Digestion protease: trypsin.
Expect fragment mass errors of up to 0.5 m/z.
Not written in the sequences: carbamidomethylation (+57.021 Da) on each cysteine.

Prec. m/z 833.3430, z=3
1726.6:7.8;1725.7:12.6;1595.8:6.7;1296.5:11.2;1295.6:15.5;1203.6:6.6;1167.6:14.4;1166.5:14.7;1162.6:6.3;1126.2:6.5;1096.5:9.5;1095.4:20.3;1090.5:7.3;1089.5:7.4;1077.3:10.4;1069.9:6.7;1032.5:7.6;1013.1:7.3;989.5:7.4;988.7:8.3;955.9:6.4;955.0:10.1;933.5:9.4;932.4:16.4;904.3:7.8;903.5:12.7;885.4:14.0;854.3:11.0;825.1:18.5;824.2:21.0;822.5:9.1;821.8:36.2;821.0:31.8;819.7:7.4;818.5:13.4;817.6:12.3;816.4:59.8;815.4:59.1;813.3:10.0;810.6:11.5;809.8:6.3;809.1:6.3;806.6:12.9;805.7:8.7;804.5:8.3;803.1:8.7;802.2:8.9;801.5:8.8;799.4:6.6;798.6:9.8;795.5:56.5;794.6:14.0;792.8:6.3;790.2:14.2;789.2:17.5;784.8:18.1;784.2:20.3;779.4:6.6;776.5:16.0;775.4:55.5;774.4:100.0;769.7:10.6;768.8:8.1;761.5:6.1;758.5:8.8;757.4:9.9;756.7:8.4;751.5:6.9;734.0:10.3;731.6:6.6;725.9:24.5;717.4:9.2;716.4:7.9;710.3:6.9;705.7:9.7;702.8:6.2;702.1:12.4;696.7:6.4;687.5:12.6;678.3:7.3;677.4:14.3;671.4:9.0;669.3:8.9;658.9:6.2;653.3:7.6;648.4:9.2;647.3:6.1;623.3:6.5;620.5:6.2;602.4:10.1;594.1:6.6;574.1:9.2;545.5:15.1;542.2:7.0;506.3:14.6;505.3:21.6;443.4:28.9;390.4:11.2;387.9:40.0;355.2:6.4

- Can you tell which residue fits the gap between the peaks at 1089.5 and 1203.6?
  The observed gap, 114.1, agrees with the residue mass of asparagine (N), 114.0.

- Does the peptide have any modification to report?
  No reportable modification.

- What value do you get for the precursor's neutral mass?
  Result 2497.007 Da; calc: (m/z − 1.00728) × 3.

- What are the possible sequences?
  DTEEDRGEYAENGEEPGDDKSR
Reliability: near certain, 99%

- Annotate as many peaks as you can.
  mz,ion
387.9,y7++
390.4,y3
505.3,y4
545.5,y10++
602.4,y11++ or y5-H2O
620.5,y5
648.4,b11++
677.4,y6
678.3,y6 isotope
705.7,b12++
734.0,b13++
774.4,y7
775.4,y7 isotope
784.2,y14++
798.6,b14++
903.5,y8
904.3,y8 isotope
932.4,b8
933.5,b8 isotope
955.0,y17++
1032.5,y9
1077.3,y19++
1089.5,y10
1095.4,b9
1096.5,b9 isotope
1162.6,b21++
1166.5,b10
1203.6,y11
1295.6,b11
1296.5,b11 isotope
1595.8,b14

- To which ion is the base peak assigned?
  mz=774.4; ion=y7; description=the last 7 residues (PGDDKSR), charge 1+